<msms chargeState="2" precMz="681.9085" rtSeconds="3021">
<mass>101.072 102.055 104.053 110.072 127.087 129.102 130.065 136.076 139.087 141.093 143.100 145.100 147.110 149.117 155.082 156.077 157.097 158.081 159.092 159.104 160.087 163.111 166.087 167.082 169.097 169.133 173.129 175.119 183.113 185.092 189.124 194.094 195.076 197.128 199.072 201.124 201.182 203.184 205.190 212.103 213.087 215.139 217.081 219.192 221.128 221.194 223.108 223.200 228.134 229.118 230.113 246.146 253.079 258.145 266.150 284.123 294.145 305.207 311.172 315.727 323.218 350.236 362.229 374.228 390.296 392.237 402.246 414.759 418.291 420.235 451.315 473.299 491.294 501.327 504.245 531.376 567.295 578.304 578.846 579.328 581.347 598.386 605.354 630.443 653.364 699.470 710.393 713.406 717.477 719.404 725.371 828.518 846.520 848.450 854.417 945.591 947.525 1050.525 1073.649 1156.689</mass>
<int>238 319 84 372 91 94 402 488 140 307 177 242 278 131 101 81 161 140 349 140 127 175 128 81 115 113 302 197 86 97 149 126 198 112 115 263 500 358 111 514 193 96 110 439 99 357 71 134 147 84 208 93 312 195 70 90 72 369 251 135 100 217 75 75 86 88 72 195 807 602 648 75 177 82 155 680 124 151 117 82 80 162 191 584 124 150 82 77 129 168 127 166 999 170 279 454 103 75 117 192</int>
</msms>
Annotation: 189.12 -> y2+ +VA, 418.29 -> b1+ +(+304.21)-L, 531.38 -> b2+ +I, 630.44 -> b3+ +V, 717.48 -> b4+ +S, 846.52 -> b5+ +E, 945.59 -> b6+ +V, 1073.65 -> b7+ +Q, 699.47 -> b4-H2O+, 828.52 -> b5-H2O+, 1156.69 -> b8-H2O+, 390.30 -> a1+, 101.07 -> imm Q, 102.06 -> imm E
Peptide candidates:
* (+304.21)-LIVSEVQTVA (prob. 99%)
PTMs: an iTRAQ 8-plex tag on the N-terminus | Elemental formula: C54[13C]7H107N14[15N]O19 | Error: -3.5 ppm | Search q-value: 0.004 | Protein: Putative vanin-like protein 1 (C7M84_010295, A0A3R7Q8P6) | Location: 327-336 | Measured neutral mass: 1361.802 Da | Residues the ladder does not order: V9-A10

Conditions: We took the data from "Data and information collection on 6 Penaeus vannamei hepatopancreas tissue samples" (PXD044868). Organism(s): Penaeus vannamei. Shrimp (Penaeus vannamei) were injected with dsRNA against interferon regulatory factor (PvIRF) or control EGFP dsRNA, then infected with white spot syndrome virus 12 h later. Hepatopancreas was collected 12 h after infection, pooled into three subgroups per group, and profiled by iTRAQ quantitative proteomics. Conditions of this sample: material: hepatopancreas; treatment: white spot syndrome virus infection; time: 12 h post infection. Protease for the digest: trypsin. MS used: Q Exactive HF.